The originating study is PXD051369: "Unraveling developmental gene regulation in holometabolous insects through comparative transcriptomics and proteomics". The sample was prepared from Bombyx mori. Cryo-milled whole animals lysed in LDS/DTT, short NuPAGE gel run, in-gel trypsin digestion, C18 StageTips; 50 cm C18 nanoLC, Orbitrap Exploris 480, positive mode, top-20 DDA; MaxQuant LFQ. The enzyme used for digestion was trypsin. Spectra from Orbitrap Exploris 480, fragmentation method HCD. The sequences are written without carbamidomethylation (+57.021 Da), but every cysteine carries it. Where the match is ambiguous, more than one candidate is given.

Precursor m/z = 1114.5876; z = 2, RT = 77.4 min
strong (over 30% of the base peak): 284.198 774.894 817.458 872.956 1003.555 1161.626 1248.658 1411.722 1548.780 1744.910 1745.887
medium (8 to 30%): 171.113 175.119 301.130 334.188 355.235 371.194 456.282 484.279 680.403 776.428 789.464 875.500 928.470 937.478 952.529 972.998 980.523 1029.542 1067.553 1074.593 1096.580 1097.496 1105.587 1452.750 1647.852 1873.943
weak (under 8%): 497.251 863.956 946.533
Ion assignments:
1248.658  y13
872.956  y17^2
1411.722  y14
1744.910  y17
1548.780  y15
774.894  y15^2
284.198  b3
1003.555  y10
1161.626  y12
817.458  b8
980.523  b9
355.235  b4
776.428  y7
175.119  y1
1105.587  prec-18^2
1074.593  y11
928.470  y18-18^2
484.279  b5
334.188  int. PVH
972.998  y19^2
937.478  y18^2
1029.542  y20^2
1647.852  y16
456.282  a5
875.500  y8
1873.943  y18
789.464  a8
301.130  int. HY
1067.553  b10
1452.750  b15
680.403  b7
952.529  a9
171.113  b2
863.956  y17-18^2
946.533  y9
497.251  int. PVHY
Sequence: GLLAEPVHYSSAGAVSSQSIVR (high)
Precursor error: +0.4 ppm; Backbone bonds with an ion: 15 of 21; Stretches of unproven order: G1-L2, S16-V21